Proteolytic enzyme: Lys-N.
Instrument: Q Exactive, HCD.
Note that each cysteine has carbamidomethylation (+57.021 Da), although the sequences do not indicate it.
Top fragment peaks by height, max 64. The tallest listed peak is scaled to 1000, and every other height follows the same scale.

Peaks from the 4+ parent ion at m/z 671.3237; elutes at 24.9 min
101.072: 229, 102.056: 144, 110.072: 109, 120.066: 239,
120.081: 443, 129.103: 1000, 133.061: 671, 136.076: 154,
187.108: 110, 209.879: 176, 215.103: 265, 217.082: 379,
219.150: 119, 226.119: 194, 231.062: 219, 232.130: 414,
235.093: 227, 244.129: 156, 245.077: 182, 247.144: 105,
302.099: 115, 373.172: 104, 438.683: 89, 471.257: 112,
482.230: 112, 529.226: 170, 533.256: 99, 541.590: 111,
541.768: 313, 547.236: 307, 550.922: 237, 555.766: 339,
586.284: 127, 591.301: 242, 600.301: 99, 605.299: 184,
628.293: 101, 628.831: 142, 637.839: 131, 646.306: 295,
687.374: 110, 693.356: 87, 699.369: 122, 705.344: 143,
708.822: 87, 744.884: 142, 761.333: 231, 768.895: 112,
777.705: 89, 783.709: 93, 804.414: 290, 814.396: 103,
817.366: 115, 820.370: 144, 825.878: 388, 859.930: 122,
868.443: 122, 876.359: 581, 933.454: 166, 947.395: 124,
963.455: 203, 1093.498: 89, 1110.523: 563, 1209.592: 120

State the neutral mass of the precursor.
The value is 2681.266 Da, the product of (m/z − 1.00728) and 4.

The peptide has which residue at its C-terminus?
T = threonine.

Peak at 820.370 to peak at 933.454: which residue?
Observed 113.084, residue mass 113.084, matched to leucine or isoleucine (L/I).

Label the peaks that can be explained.
120.066: y1; 235.093: y2; 591.301: y5; 705.344: y6; 820.370: y7; 933.454: y8; 768.895: y13++; 804.414: y14++; 868.443: y15++; 244.129: b2; 373.172: b3; 547.236: b5; 646.306: b6; 761.333: b7; 876.359: b8; 438.683: b8++; 947.395: b9; 708.822: b13++; 825.878: b15++; 550.922: b15+++; 783.709: b21+++; 102.056: y1-H2O; 217.082: y2-H2O; 859.930: y15-NH3++; 226.119: b2-H2O; 529.226: b5-H2O; 628.293: b6-H2O; 817.366: b15-NH3++; 187.108: internal SV; 215.103: internal VD; 231.062: internal DD; 245.077: internal DE; 302.099: internal DDA; 471.257: internal LDNK; 101.072: immonium Q; 110.072: immonium H

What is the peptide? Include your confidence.
KDESSVDDAQANRPHVLDNKEVDT
Confidence in the match: 0.99
Could also be: -

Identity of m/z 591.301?
The peak at m/z 591.301 is the ion y5, which here means the last 5 residues (KEVDT), charge 1+.

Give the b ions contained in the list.
b2, b3, b5, b6, b7, b8, b9, b13, b15 and b21.

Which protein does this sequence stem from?
Heterogeneous nuclear ribonucleoprotein A1 (A0A1I8J503), residues 66 to 89 (not unique: other genes encoding it, 8).